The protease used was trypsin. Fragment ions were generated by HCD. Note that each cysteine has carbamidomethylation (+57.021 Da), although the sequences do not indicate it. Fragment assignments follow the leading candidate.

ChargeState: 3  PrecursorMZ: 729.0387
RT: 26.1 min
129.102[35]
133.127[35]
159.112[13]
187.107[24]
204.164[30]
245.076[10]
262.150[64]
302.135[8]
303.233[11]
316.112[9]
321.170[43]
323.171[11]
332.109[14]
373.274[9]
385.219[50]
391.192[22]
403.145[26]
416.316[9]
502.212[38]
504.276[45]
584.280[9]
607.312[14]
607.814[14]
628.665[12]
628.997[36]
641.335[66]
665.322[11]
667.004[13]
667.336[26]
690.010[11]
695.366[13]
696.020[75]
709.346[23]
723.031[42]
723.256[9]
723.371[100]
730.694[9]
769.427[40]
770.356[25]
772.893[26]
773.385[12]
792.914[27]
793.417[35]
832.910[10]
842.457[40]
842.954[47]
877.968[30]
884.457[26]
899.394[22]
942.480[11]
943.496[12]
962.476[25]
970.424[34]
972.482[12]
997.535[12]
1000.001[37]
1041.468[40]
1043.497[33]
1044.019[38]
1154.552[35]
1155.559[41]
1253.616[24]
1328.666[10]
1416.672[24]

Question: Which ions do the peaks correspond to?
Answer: 159.112 a2 | 187.107 b2 | 245.076 int(DE) | 262.150 y2 | 302.135 b3 | 316.112 int(DEA) | 321.170 y5++ | 332.109 int(SDE) | 385.219 y6++ | 391.192 y3 | 403.145 int(SDEA) | 502.212 b5 | 504.276 y4 | 607.312 y10++ | 607.814 y10++ M+1 | 628.665 y16+++ | 641.335 y5 | 667.004 y17+++ | 667.336 y17+++ M+1 | 696.020 y18+++ | 723.031 prec-H2O+++ | 723.371 prec-NH3+++ | 769.427 y6 | 772.893 b14++ | 792.914 y13++ | 793.417 y13++ M+1 | 832.910 b15-NH3++ | 842.457 y14++ | 842.954 y14++ M+1 | 877.968 y15++ | 884.457 y7 | 942.480 y16++ | 962.476 b17++ | 972.482 b9 | 997.535 y8 | 1000.001 y17++ | 1416.672 b13

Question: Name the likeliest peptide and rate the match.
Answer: VSDEAVKKDSELDKHLESR (very high, 99%)